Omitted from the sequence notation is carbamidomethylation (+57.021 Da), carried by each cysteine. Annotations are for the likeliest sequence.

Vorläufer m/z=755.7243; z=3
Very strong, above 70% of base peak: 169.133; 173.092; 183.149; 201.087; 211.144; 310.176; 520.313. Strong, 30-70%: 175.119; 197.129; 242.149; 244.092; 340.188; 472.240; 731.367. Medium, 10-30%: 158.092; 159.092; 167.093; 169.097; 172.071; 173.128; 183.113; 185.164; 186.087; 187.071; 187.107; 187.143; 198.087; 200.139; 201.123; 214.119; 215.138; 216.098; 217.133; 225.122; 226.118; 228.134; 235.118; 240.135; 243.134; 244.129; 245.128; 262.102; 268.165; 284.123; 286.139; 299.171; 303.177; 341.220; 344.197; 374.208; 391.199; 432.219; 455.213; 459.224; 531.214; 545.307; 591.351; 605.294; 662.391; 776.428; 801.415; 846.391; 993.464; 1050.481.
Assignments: 173.09 a2 | 201.09 b2 | 240.14 int(AAP) | 310.18 y2 | 344.20 int(FPV) | 374.21 int(PIY) | 391.20 int(FDK) | 459.22 b8-NH3²⁺ | 520.31 y4 | 591.35 y5 | 662.39 y6 | 776.43 y7
Putative peptide: AEFPVFDKVDVNGANAAPIYK
Match confidence: high, 90%
Other candidates: none
Modified residues: none; Molecular formula: C105H157N25O31; Calculated mass: 2264.1477 Da; Precursor error: +1.5 ppm; Backbone bonds with an ion: 6 of 20; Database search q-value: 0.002; Order not fixed by the main ion series: A1-E2, F3-A14, P18-I19, Y20-K21

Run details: Protease used: trypsin. Which fragmentation method? HCD.